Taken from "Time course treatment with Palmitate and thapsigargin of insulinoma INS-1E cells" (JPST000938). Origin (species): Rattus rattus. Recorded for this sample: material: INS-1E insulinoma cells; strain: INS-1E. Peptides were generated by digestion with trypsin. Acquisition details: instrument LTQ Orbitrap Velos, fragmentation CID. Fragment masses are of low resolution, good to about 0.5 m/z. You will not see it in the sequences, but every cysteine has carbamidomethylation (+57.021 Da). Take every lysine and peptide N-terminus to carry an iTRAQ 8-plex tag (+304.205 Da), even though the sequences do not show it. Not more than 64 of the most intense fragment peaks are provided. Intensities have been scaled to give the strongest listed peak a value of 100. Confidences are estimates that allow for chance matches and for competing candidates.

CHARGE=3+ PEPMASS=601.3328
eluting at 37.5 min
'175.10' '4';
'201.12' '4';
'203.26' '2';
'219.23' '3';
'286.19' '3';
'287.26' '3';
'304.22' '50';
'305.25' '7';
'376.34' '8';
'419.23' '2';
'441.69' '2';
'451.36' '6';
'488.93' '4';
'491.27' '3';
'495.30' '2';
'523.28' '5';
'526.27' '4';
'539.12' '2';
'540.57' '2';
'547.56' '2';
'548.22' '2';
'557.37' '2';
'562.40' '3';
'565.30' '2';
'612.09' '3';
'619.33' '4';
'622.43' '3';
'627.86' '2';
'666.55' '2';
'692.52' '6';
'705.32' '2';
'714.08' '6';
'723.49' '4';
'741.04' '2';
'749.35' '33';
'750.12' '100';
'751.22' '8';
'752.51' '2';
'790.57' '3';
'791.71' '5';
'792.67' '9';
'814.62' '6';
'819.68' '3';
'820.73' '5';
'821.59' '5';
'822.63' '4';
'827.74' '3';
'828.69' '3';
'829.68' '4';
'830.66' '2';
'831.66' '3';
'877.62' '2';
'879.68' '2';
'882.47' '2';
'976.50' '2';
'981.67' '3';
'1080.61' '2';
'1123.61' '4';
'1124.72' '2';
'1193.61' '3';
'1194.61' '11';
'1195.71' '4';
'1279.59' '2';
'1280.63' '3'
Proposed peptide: AFVEKAEDER
ID confidence: firm
Modifications: only the fixed ones
Elemental formula: C65[13C]14H128N20[15N]2O25
Calculated mass: 1800.9831 Da
Intensity explained: 51%
Cleavages seen: 8 of 9
Neutral mass: 1800.977 Da
Residues the ladder does not order: A6-E7
Peak assignments: 175.10: y1; 286.19: y2-H2O; 304.22: y2; 376.34: b1; 419.23: y3; 523.28: b2; 526.27: y6(2+); 619.33: y5; 622.43: b3; 692.52: b7(2+); 714.08: y9(2+); 750.12: b8(2+); 814.62: b9(2+); 1279.59: y8